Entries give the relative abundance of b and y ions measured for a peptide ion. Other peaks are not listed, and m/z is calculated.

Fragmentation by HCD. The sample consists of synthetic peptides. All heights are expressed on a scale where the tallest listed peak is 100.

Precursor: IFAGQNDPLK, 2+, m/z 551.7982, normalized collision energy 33
147.11 15 y1
260.20 6 y2
261.16 28 b2
332.20 2 b3
357.25 47 y3
386.20 1 y7++
472.28 7 y4
495.26 1 y9++
586.32 8 y5
714.38 5 y6
746.35 1 b7
771.40 39 y7
842.44 100 y8
989.51 30 y9

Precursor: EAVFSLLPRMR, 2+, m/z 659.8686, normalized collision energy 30
175.12 93 y1
201.09 100 b2
300.16 61 b3
436.76 13 y7++
447.22 12 b4
510.29 35 y8++
559.31 56 y4
559.83 68 y9++
595.35 100 y10++
672.40 17 y5
785.48 13 y6
872.51 60 y7
1019.58 40 y8
1144.62 12 b10

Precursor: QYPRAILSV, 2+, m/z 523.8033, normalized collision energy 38
118.09 49 y1
205.12 76 y2
292.13 4 b2
465.26 3 b8++
545.28 5 b4
616.32 11 b5
658.42 4 y6
729.40 21 b6
755.48 100 y7
842.49 13 b7
918.54 7 y8

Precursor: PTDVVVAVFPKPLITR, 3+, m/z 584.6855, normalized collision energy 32
175.12 12 y1
199.11 53 b2
276.17 3 y2
300.20 10 y5++
314.13 64 b3
364.24 6 y6++
389.25 6 y3
412.77 38 y7++
413.20 39 b4
486.31 41 y8++
502.33 3 y4
512.27 27 b5
535.84 12 y9++
571.36 35 y10++
599.39 88 y5
611.34 16 b6
620.89 51 y11++
670.43 49 y12++
682.38 34 b7
719.96 20 y13++
727.48 8 y6
777.47 59 y14++
781.45 11 b8
824.54 100 y7
828.00 57 y15++
928.51 2 b9
971.60 40 y8
1070.67 16 y9
1141.71 21 y10
1240.78 10 y11
1339.85 2 y12

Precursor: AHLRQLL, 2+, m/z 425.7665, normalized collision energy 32
132.10 12 y1
209.10 56 b2
239.65 3 b4++
245.19 2 y2
303.68 23 b5++
322.19 5 b3
360.22 6 b6++
390.25 48 y6++
478.29 8 b4
529.35 34 y4
606.35 15 b5
642.43 100 y5
719.43 4 b6
779.49 6 y6

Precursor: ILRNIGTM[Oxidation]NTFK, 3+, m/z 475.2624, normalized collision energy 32
147.11 42 y1
227.18 10 b2
249.16 8 b4++
255.14 3 y4++
294.18 39 y2
334.22 3 b6++
379.18 6 y6++
383.28 16 b3
395.23 21 y3
497.32 100 b4
509.27 37 y4
565.80 3 b10++
599.31 45 y10++
610.40 22 b5
639.34 3 b11++
655.85 93 y11++
667.42 36 b6
757.35 26 y6
768.47 7 b7
814.38 32 y7

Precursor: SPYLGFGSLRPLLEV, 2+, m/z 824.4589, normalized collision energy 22
185.09 13 b2
247.13 14 y2
348.16 67 b3
360.21 11 y3
461.24 63 b4
518.26 25 b5
539.79 2 b10++
570.35 66 y5
644.86 7 b12++
650.88 3 y12++
665.33 36 b6
701.40 38 b13++
722.35 10 b7
726.45 26 y6
732.42 24 y13++
765.92 100 b14++
780.94 14 y14++
809.38 7 b8
839.53 13 y7
922.47 9 b9
926.57 15 y8
983.59 50 y9
1078.57 49 b10
1130.66 25 y10
1187.68 76 y11
1288.70 8 b12
1300.76 19 y12
1401.79 11 b13
1463.83 6 y13